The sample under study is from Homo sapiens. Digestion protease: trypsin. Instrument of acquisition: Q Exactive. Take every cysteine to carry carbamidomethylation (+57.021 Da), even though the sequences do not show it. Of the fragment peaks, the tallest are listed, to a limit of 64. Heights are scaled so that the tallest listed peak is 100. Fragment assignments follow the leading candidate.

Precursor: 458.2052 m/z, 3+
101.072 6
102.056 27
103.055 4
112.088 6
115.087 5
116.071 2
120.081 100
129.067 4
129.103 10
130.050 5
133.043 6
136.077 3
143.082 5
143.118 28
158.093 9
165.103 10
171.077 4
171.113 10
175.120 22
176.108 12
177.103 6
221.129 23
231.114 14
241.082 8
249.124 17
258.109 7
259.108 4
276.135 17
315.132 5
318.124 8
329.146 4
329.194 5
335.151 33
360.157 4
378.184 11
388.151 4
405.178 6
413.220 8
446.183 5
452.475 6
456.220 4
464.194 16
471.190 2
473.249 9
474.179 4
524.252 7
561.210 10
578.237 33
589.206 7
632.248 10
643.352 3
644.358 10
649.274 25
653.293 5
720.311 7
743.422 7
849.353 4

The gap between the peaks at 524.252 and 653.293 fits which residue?
The spacing of 129.041 matches glutamate (E), whose residue mass is 129.043.

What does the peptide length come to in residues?
Number of residues: 11.

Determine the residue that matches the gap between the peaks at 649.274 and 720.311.
The residue matching the gap of 71.037 is alanine (A), residue mass 71.037.

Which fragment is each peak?
175.120 = y1 | 335.151 = y2 | 464.194 = y3 | 578.237 = y4 | 649.274 = y5 | 720.311 = y6 | 849.353 = y7 | 249.124 = b2 | 524.252 = b4 | 653.293 = b5 | 158.093 = y1-17 | 318.124 = y2-17 | 446.183 = y3-18 | 561.210 = y4-17 | 632.248 = y5-17 | 231.114 = b2-18 | 378.184 = b3-18 | 221.129 = a2 | 115.087 = AA-28 internal | 143.082 = AA internal | 258.109 = QE internal | 276.135 = FQ internal | 315.132 = ANE internal | 329.146 = QEA internal | 405.178 = FQE internal | 101.072 = Q immonium | 102.056 = E immonium | 112.088 = R-17 immonium | 120.081 = F immonium | 133.043 = C(cam) immonium

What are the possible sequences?
FTFQEAANECR
Est. probability: 0.99

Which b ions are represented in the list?
b2, b4 and b5.

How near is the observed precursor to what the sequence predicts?
Referenced to the computed m/z of 458.2032, the error is +4.4 ppm.

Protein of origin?
Aggrecan core protein (ACAN, P16112), residues 264 to 274.

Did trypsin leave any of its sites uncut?
No.